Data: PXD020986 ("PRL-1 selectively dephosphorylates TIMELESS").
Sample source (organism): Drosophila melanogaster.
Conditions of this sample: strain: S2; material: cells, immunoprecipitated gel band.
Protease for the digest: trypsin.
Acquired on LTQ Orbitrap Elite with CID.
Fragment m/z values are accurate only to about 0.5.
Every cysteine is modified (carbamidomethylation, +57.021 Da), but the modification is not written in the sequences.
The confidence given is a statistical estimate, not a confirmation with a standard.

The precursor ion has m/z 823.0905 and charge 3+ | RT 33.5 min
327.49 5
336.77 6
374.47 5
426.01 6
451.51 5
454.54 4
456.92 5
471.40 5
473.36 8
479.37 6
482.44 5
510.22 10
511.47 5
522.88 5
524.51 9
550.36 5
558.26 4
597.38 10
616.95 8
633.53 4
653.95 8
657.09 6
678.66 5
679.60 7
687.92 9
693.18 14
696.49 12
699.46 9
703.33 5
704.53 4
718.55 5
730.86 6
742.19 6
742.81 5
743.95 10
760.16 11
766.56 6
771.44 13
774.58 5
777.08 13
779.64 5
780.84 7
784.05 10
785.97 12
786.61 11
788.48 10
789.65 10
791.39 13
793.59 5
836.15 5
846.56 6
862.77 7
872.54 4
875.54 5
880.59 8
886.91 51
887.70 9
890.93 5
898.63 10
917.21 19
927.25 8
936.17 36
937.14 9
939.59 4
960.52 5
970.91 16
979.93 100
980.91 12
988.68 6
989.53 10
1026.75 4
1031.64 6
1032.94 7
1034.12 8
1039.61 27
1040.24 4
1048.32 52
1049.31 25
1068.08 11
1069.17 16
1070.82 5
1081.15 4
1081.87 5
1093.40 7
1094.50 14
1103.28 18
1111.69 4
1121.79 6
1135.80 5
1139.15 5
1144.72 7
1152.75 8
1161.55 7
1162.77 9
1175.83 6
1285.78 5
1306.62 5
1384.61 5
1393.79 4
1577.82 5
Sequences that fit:
1. PGAFHSVTTPAQVQRPSSQSASVK [almost certain]
PTMs: none
Formula: C106H171N33O35
Calculated monoisotopic mass: 2466.2615 Da
Explained intensity: 35%
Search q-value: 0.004
Cleavage: one end was not made by the enzyme
Order not shown by the fragments: P1-A3, P10-R15, S17-A21, V23-K24
Interpreted peaks:
473.36: y5-18
510.22: b5
597.38: b6
696.49: b7
699.46: y20^3
789.65: b15^2
793.59: y8
836.15: y16^2
886.91: y17^2
898.63: b9
936.17: y18^2
979.93: y19^2
1048.32: y20^2
1068.08: b21^2
1111.69: b22^2
1121.79: y21^2
1577.82: b15